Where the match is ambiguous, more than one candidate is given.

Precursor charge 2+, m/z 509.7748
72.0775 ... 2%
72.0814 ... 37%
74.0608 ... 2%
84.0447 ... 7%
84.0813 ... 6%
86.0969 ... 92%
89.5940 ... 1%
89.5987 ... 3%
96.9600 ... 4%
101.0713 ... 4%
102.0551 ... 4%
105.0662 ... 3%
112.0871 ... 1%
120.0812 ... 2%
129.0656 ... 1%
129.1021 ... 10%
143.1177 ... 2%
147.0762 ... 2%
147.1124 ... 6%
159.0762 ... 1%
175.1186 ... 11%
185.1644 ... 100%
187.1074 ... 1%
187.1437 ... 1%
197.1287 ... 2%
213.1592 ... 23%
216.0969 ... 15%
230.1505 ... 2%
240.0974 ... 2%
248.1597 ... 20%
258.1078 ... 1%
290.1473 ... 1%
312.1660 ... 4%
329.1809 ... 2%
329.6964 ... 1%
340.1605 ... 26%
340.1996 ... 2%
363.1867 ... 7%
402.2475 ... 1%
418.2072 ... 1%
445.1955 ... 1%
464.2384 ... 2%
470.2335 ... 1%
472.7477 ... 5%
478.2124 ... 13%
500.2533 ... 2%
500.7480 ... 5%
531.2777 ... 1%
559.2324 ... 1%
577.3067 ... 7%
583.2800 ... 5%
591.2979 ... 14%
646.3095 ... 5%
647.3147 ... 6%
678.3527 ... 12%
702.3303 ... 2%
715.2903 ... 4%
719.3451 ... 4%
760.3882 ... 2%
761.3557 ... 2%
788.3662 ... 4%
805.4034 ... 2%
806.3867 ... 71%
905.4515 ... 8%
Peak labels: 72.0814 (V immonium), 74.0608 (T immonium), 84.0447 (Q-NH3 immonium), 84.0813 (K-NH3 immonium), 86.0969 (L/I immonium), 101.0713 (Q immonium), 129.1021 (y1-H2O), 147.1124 (y1), 185.1644 (a2), 187.1074 (internal VS), 213.1592 (b2), 216.0969 (internal SQ), 230.1505 (y2-H2O), 248.1597 (y2), 329.1809 (internal SQI), 363.1867 (y3), 478.2124 (y4), 591.2979 (y5), 702.3303 (y6-NH3), 806.3867 (y7), 905.4515 (y8)
Peptide call: LVSQIDN[Deamidated]TK
Confidence: near certain, 99%
Modifications: deamidation on N7; Molecular formula: C43H75N11O17; Theoretical neutral mass: 1017.5342 Da; Mass error: +0.8 ppm; From protein: Keratin, type I cytoskeletal 39 (KRT39, Q6A163); Location: 167-175; Order taken from the database: S3-Q4

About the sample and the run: The sample was prepared from Homo sapiens. For digestion, trypsin was used. Which instrument and fragmentation? Q Exactive and HCD.